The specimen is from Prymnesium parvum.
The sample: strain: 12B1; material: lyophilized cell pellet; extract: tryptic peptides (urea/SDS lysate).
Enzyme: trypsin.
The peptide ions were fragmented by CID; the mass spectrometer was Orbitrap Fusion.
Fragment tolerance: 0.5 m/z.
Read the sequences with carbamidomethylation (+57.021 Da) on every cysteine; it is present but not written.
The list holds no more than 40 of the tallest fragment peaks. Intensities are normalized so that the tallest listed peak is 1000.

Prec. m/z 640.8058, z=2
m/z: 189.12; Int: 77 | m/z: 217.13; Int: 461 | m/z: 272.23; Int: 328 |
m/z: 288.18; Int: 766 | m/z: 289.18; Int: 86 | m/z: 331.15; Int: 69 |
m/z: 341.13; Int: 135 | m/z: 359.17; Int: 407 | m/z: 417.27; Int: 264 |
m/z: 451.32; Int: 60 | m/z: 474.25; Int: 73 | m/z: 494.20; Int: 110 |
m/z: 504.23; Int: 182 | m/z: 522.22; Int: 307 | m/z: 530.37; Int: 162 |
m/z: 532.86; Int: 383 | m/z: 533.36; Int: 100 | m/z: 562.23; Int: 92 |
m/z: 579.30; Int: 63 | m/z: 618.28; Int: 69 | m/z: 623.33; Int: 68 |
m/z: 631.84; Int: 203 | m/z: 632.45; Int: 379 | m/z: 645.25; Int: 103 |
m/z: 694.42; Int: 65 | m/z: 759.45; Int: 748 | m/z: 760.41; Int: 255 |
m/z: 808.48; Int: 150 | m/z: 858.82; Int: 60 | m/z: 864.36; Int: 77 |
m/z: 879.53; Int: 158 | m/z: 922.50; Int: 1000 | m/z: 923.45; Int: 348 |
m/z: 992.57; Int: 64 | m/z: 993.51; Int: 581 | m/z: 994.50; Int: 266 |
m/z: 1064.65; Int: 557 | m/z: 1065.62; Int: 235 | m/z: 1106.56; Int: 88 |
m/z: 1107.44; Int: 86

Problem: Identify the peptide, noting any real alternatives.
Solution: SEAAYNDLELR 99%

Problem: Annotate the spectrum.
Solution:
ion	m/z
y3+	417.27
y4+	530.37
y5+	645.25
y6+	759.45
y7+	922.50
y8+	993.51
y9+	1064.65
y9++	532.86
b2+	217.13
b4+	359.17
b5+	522.22
b8+	864.36
b10+	1106.56
b4-H2O+	341.13
b5-H2O+	504.23
b6-H2O+	618.28
a2+	189.12
a4+	331.15
b3+ or y2+	288.18
p-H2O++	631.84
y6+ iso1	760.41
y7+ iso1	923.45
y8+ iso1	994.50
y9+ iso1	1065.62

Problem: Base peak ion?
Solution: The peak at m/z 922.50 is assigned to y7+, which represents the last 7 residues (YNDLELR), charge 1+.